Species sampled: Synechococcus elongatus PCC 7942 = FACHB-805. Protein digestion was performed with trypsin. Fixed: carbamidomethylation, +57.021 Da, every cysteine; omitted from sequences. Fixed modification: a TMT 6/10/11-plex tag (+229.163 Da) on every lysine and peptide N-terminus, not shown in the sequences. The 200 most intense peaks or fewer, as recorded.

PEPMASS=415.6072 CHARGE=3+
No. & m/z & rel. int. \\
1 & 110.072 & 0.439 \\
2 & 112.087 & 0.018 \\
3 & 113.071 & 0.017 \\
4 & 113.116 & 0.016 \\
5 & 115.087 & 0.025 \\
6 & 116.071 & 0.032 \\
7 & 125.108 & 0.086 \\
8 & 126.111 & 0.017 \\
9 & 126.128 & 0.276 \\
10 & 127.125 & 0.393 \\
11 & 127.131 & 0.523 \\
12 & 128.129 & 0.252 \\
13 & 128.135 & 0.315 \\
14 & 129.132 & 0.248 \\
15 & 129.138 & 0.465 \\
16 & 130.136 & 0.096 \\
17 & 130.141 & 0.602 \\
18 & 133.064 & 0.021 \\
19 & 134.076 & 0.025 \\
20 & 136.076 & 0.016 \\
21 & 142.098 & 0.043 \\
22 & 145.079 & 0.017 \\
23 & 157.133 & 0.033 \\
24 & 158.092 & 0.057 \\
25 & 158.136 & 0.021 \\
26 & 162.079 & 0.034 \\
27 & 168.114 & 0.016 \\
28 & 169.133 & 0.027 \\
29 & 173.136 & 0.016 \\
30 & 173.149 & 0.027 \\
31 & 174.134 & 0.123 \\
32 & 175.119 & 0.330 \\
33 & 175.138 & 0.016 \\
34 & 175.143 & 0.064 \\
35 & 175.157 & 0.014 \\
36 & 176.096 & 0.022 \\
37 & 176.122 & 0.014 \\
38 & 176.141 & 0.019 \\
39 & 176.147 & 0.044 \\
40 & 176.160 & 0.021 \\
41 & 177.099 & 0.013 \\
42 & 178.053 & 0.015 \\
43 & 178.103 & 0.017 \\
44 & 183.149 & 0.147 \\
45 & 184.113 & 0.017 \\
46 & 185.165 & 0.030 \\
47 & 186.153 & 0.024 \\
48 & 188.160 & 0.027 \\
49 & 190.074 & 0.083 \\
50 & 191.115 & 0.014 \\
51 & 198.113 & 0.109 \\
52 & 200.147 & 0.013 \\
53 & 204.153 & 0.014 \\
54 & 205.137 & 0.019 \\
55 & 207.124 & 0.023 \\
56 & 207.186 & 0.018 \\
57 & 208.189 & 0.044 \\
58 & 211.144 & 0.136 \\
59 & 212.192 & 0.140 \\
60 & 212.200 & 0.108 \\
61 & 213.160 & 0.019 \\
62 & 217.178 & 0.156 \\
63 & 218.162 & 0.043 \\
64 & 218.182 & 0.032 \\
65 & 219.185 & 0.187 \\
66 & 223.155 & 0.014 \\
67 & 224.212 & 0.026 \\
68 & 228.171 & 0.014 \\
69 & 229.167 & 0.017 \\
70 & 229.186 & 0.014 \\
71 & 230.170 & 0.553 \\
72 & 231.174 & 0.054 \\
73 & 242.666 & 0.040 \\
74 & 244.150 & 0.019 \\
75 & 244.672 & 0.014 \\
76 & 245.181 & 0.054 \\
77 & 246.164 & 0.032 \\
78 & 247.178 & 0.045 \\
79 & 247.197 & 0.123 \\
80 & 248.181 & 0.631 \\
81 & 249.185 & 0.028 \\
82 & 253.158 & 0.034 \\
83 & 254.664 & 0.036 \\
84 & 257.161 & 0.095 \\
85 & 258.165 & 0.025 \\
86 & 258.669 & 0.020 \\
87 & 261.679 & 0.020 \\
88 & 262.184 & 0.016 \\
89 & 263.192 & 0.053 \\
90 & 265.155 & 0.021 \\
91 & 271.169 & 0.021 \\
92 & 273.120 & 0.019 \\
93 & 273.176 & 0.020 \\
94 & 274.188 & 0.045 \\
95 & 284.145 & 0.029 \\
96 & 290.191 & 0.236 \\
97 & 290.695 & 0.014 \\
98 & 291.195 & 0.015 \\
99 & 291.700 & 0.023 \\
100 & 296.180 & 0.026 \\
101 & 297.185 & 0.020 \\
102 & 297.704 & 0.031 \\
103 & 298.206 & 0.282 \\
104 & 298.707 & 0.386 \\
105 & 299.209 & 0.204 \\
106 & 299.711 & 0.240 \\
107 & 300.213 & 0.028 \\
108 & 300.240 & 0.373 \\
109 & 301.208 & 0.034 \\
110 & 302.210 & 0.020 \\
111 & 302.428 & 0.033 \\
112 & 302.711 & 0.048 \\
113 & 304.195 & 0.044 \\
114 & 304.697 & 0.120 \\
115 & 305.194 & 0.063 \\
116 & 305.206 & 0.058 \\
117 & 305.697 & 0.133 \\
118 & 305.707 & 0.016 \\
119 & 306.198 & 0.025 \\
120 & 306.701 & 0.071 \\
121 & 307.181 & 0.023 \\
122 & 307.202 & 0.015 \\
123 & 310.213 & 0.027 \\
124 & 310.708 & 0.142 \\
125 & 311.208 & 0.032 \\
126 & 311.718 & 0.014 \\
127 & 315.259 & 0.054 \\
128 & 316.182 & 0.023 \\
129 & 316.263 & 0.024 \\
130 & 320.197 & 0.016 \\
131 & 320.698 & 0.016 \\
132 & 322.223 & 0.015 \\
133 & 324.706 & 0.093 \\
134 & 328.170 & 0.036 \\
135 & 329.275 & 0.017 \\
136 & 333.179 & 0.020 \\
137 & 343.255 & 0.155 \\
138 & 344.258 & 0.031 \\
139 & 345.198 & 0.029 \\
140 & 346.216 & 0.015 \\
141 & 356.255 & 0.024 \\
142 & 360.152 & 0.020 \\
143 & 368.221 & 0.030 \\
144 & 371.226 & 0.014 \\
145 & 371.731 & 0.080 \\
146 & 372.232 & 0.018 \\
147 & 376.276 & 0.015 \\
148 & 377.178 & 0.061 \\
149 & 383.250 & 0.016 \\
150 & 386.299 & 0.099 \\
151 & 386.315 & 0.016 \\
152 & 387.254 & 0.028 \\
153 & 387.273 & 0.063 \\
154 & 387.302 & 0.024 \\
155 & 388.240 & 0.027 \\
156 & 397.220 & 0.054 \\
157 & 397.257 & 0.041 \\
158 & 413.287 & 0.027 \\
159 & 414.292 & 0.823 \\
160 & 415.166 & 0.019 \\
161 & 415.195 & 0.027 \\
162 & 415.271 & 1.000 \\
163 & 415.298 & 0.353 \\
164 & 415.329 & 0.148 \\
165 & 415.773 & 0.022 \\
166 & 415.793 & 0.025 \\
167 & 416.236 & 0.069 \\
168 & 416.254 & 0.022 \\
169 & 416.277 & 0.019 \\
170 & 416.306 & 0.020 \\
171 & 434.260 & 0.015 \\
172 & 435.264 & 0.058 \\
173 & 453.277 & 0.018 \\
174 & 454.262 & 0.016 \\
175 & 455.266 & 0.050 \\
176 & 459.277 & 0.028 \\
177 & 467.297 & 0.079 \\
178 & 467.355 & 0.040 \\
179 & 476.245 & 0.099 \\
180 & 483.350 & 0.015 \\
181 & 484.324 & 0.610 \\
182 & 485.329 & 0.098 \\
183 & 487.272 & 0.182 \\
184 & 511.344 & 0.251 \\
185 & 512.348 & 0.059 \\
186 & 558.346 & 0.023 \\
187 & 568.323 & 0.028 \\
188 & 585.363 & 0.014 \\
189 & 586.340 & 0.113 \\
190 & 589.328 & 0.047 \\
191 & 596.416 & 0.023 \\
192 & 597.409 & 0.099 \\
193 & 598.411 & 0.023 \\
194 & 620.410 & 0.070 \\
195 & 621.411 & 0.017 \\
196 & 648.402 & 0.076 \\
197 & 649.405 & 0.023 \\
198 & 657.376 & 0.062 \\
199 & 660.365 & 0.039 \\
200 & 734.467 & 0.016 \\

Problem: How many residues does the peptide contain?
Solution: Residues: 9.

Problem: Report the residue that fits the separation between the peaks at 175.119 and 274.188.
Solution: The distance between the peaks is 99.069, which fits the residue mass of valine (V), 99.068.

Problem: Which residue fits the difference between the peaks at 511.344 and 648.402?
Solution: Measured gap 137.058 versus residue mass 137.059: a match to histidine (H).

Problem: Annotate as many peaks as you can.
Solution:
- 175.12: y(1) +R
- 274.19: y(2) +V
- 387.27: y(3) +I
- 484.32: y(4) +P
- 242.67: y(4)^2
- 597.41: y(5) +L
- 734.47: y(6) +H
- 343.26: b(1) +L
- 511.34: b(3) +AP
- 648.40: b(4) +H
- 324.71: b(4)^2
- 158.09: y(1)-17
- 257.16: y(2)-17
- 467.30: y(4)-17
- 315.26: a(1)
- 386.30: a(2)
- 483.35: a(3)
- 620.41: a(4)
- 310.21: internal PIV
- 110.07: imm(H)
- 112.09: imm(R-17)
- 230.17: tag ion
- 126.13: tag reporter
- 127.13: tag reporter
- 127.13: tag reporter
- 128.13: tag reporter
- 128.14: tag reporter
- 129.13: tag reporter
- 129.14: tag reporter
- 130.14: tag reporter
- 130.14: tag reporter
- 231.17: tag ion 13C
- 258.17: y(2)-17 13C
- 316.26: a(1) 13C
- 344.26: b(1) 13C
- 485.33: y(4) 13C
- 512.35: b(3) 13C
- 598.41: y(5) 13C
- 621.41: a(4) 13C
- 649.41: b(4) 13C

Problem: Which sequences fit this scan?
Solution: LAPHLPIVR
Confidence: 99%
Another precursor seems to contribute: DAAVAIVSDR (3+, m/z 415.90): y(3) 377.18, b(2) 416.24, y(4) 476.25, b(3) 487.27, b(4) 586.34, y(5) 589.33, b(5) 657.38, y(6) 660.37